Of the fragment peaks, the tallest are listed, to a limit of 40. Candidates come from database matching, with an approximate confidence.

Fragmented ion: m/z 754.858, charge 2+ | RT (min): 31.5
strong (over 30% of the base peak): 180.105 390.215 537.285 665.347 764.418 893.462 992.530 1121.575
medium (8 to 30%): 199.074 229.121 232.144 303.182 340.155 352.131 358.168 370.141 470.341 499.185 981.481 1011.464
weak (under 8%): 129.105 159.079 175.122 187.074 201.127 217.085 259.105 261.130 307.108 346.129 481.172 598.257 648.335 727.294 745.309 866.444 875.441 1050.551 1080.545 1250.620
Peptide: GGGSEEVEVQFSAGR
ID confidence: near certain
Modifications: none; Backbone bonds with an ion: 11 of 14; Species: Homo sapiens; Neutral mass: 1507.701 Da
Peaks accounted for: 159.079 (SA internal) | 175.122 (y1) | 199.074 (SE-18 internal) | 201.127 (EV-28 internal) | 217.085 (SE internal) | 229.121 (EV internal) | 232.144 (y2) | 259.105 (b4) | 303.182 (y3) | 340.155 (EEV-18 internal) | 346.129 (SEE internal) | 358.168 (EEV internal) | 370.141 (b5-18) | 390.215 (y4) | 499.185 (b6-18) | 537.285 (y5) | 598.257 (b7-18) | 665.347 (y6) | 727.294 (b8-18) | 745.309 (b8) | 764.418 (y7) | 893.462 (y8) | 992.530 (y9) | 1121.575 (y10) | 1250.620 (y11)

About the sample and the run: In terms of species, the sample is from Homo sapiens. The fragments were produced by HCD.